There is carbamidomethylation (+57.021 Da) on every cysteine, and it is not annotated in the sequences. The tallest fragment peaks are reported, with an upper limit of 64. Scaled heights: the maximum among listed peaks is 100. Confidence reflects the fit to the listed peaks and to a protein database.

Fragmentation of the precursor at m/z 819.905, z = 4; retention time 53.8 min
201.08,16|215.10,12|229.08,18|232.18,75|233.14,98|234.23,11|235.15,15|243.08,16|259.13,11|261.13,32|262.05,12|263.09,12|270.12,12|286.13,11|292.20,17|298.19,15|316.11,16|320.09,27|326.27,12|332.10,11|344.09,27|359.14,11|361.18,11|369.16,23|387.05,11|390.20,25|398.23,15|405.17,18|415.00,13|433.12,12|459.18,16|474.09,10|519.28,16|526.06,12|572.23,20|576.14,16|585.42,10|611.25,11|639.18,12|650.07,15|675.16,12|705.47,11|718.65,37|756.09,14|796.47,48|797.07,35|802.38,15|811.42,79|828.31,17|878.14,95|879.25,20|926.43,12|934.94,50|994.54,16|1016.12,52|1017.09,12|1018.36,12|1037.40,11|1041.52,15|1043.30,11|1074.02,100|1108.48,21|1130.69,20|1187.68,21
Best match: M[+15.9949]IEEGVLDDIDYLYGVHVRPIQETQN[+0.9840]GR
P(correct): 0.90
Mods: oxidation on M1 and deamidation on N26
Elemental formula: C142H222N38O49S
Matched intensity: 50%
Taxon: Bacillus subtilis
Measured neutral mass: 3275.591 Da
Explained peaks: y18++ (1074.02); a2 (233.14); y15++ (878.14); y2 (232.18); y17++ or b26+++ (1016.12); y16++ or b24+++ (934.94); y14++ (796.47); y12++ (718.65); b2 (261.13); b3 (390.20); y20++ (1187.68); b2-H2O (243.08); b4 (519.28); b5 or y5 (576.14); y11++ (650.07); b6 (675.16); b9 (1018.36); y2-NH3 (215.10); y6 (705.47)

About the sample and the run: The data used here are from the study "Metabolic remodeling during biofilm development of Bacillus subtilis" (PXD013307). Sample from Bacillus subtilis subsp. subtilis NCIB 3610 = ATCC 6051 = DSM 10. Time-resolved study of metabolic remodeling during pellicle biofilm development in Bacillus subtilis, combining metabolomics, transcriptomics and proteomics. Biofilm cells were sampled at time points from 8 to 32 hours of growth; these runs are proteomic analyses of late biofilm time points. Experimental condition: strain: NCIB 3610; material: pellicle biofilm cells; time: 32 h. The digestion used trypsin. MS/MS fragmentation: HCD. Fragment masses are of low resolution, good to about 0.5 m/z.